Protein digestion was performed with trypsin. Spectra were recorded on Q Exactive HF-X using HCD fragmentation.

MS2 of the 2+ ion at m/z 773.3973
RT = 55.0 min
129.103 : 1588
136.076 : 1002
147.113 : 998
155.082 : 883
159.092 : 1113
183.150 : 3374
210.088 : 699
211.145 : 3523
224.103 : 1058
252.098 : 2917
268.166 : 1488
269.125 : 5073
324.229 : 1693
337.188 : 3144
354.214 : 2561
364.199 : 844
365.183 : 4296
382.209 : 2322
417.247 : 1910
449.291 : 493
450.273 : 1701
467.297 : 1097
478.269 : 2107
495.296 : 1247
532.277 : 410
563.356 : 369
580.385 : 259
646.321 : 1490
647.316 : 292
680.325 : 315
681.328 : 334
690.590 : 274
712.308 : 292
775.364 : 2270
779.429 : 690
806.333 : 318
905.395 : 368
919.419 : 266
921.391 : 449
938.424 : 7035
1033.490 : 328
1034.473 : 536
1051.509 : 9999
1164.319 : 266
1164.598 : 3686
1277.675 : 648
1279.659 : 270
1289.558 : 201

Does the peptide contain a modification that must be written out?
None.

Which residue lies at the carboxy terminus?
That is lysine (K).

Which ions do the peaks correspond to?
147.113 is y1 +K, 417.247 is y4 +NGV, 532.277 is y5 +D, 646.321 is y6 +N, 775.364 is y7 +E, 938.424 is y8 +Y, 1051.509 is y9 +I, 1164.598 is y10 +I, 1277.675 is y11 +L, 269.125 is b3 +NGP, 382.209 is b4 +L, 495.296 is b5 +I, 129.103 is y1-H2O, 921.391 is y8-NH3, 1033.490 is y9-H2O, 1034.473 is y9-NH3, 252.098 is b3-NH3, 364.199 is b4-H2O, 365.183 is b4-NH3, 478.269 is b5-NH3, 354.214 is a4, 467.297 is a5, 155.082 is int(GP), 183.150 is int(PL-CO), 211.145 is int(PL), 268.166 is int(GPL), 324.229 is int(PLI), 136.076 is immonium Y

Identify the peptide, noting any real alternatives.
NGPLIIYENDNGVK [high]

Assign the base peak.
For m/z 1051.509, the assignment is y9: the last 9 residues (IYENDNGVK), charge 1+.